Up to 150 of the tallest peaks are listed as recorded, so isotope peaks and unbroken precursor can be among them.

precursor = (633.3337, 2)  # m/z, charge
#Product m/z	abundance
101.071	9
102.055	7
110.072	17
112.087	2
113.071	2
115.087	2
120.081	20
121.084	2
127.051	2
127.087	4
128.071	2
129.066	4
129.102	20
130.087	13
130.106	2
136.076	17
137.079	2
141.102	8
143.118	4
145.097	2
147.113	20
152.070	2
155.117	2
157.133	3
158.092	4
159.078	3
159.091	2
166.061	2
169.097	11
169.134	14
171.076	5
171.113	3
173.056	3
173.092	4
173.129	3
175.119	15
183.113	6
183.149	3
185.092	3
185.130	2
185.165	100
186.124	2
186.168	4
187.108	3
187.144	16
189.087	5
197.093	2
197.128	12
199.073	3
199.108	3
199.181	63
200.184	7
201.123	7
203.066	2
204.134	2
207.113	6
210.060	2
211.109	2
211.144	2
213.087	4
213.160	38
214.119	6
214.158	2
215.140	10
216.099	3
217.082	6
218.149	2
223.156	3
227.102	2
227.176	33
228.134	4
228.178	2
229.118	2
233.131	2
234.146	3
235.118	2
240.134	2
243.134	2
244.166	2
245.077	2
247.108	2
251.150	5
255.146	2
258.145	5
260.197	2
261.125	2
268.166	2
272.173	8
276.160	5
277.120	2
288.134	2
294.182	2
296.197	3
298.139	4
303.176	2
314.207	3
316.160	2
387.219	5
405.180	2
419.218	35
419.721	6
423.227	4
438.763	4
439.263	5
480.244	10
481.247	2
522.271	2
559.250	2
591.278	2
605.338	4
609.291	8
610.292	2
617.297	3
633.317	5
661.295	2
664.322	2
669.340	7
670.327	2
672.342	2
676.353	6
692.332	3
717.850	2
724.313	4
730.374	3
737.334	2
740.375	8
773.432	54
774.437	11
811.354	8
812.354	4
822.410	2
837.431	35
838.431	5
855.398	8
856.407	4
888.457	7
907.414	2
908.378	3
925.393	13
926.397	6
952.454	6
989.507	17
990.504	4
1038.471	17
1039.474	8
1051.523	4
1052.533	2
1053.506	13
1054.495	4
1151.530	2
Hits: {"LVTDPAFM[+15.9949]VTR": 0.99}
PTMs: oxidation on M8
Precursor mass error: +3.4 ppm
Bonds covered: 7 of 10
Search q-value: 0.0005
Protein match: U3 small nucleolar ribonucleoprotein protein imp3 (C48B6.2, O01513)
Location: 141-151
Explained peaks:
175.12: y1
522.27: y4
669.34: y5
740.38: y6
837.43: y7
419.22: y7++
952.45: y8
1053.51: y9
213.16: b2
314.21: b3
158.09: y1-NH3
605.34: y5-CH4SO
773.43: y7-CH4SO
387.22: y7-CH4SO++
888.46: y8-CH4SO
989.51: y9-CH4SO
296.20: b3-H2O
185.17: a2
112.09: immonium R-NH3
120.08: immonium F
121.08: immonium F 13C
186.17: a2 13C
419.72: y7++ 13C
774.44: y7-CH4SO 13C
838.43: y7 13C
990.50: y9-CH4SO 13C

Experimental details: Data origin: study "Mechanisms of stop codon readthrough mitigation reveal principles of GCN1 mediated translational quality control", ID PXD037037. Organisms in this study: Caenorhabditis elegans and Homo sapiens. Digestion enzyme: trypsin. Measured on Q Exactive HF (HCD).